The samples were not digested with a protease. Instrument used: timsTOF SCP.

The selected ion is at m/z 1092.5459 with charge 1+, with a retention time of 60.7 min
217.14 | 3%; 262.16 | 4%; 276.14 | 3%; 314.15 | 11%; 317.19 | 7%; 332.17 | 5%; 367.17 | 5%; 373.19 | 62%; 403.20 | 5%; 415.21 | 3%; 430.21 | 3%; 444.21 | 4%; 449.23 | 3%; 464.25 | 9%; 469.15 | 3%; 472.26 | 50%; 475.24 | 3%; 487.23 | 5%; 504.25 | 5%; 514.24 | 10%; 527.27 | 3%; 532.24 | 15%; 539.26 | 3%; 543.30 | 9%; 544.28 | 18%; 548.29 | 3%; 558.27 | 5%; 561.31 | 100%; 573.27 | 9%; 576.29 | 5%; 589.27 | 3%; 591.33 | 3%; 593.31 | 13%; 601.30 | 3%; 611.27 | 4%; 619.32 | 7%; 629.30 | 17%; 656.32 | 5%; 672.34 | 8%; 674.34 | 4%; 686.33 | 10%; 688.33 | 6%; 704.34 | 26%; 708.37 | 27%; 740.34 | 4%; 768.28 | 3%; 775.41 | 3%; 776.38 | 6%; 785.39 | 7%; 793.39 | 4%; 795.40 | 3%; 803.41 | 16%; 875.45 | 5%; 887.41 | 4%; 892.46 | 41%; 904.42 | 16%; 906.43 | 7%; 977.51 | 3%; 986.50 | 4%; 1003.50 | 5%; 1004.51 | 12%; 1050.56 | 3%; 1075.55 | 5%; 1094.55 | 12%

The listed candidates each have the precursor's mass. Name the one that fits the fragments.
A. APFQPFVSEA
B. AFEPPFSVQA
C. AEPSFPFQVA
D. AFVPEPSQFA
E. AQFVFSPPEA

Option C. Counting the matched b and y ions gives 3 for A, 4 for B, 11 for C, 2 for D and 2 for E.

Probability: 99%
Fragment annotation: y3 = 317.19; y4 = 464.25; y5 = 561.31; y6 = 708.37; y7 = 795.40; y8 = 892.46; b5 = 532.24; b6 = 629.30; b7 = 776.38; b8 = 904.42; b9 = 1003.50; y5-17 = 544.28; y8-17 = 875.45; b5-18 = 514.24; b8-17 = 887.41; a5 = 504.25; a6 = 601.30; internal PSF-18 = 314.15; internal PSF = 332.17; internal PFQ = 373.19; internal PFQV = 472.26; internal PSFPF = 576.29; internal PSFPFQ = 704.34